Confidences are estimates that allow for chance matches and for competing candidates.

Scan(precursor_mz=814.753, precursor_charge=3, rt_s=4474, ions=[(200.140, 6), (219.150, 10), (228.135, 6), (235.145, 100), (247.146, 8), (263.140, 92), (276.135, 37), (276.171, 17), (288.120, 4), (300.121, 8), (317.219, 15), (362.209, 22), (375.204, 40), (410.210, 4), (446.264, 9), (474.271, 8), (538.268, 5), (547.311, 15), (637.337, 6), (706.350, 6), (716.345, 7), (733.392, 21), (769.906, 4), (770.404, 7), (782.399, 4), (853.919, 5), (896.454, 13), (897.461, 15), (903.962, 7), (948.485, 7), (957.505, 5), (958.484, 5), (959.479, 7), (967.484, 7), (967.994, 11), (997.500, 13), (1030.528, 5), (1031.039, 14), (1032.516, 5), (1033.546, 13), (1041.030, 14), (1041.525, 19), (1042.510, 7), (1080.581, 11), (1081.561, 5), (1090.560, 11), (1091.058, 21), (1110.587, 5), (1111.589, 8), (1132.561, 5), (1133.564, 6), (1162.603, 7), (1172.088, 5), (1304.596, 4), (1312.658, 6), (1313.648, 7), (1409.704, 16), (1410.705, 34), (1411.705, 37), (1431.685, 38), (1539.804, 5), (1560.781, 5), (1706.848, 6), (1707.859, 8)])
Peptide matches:
1) VYVFQVFKPSDLTYWTEGLK plus a sodium ion in place of a proton (+21.982 Da), site not determined [90%]
Taxon: Dictyostelium discoideum
Measured neutral mass: 2441.237 Da
Fragment annotation: 235.145 [a(2)], 263.140 [b(2)], 375.204 [internal-VFQ], 1431.685 [y(12)], 276.135 [internal-FQ], 362.209 [b(3)], 733.392 [y(6)], 1091.058 [y(18)++ 13C], 1041.525 [y(17)++ 13C], 276.171 [internal-FK], 547.311 [y(5)], 317.219 [y(3)], 897.461 [y(7) 13C], 1041.030 [y(17)++], 896.454 [y(7)], 997.500 [y(8)], 1090.560 [y(18)++], 967.994 [y(16)++ 13C], 219.150 [internal-VF-CO], 446.264 [y(4)], 247.146 [internal-VF], 1707.859 [y(14) 13C], 474.271 [internal-VFQV], 716.345 [y(12)++], 967.484 [y(16)++], 1706.848 [y(14)], 200.140 [internal-QV-CO], 228.135 [internal-QV], 637.337 [b(5)], 1172.088 [y(19)++], 1110.587 [y(9)], 1032.516 [y(17)-NH3++], 1081.561 [y(18)-H2O++], 853.919 [y(14)++], 958.484 [y(16)-H2O++], 538.268 [internal-YVFQ], 288.120 [internal-TEG], 410.210 [internal-YVF]

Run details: organism=Dictyostelium discoideum. Proteins were cut into peptides with trypsin. Instrument and fragmentation method: Q Exactive, HCD.